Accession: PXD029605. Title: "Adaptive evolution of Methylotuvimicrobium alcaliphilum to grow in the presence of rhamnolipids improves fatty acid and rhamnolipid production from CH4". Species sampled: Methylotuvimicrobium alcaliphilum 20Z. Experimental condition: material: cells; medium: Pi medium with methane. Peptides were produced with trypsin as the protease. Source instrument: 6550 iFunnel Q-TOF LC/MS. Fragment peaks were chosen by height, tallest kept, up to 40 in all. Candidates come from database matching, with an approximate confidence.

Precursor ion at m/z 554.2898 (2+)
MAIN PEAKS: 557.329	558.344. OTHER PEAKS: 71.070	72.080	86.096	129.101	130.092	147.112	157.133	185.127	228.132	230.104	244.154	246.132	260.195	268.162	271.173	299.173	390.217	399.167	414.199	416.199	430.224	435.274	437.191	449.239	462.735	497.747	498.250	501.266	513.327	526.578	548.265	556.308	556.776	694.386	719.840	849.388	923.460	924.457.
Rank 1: LANDPHAEIK
Match probability: 98%
Theoretical neutral mass: 1106.5720 Da | Error: -6.3 ppm | Bond coverage: 6 of 9 | Source protein: Binding-protein-dependent transport systems inner membrane component (MEALZ_2283, G4SU58) | Taxon: Methylotuvimicrobium alcaliphilum
Peaks accounted for: Imm-L/I at 86.096 | y1-H2O at 129.101 | y1 at 147.112 | a2 at 157.133 | b2 at 185.127 | y2 at 260.195 | a3 at 271.173 | b3 at 299.173 | b4 at 414.199 | y9^2 at 497.747 | y6 at 694.386 | y8 at 923.460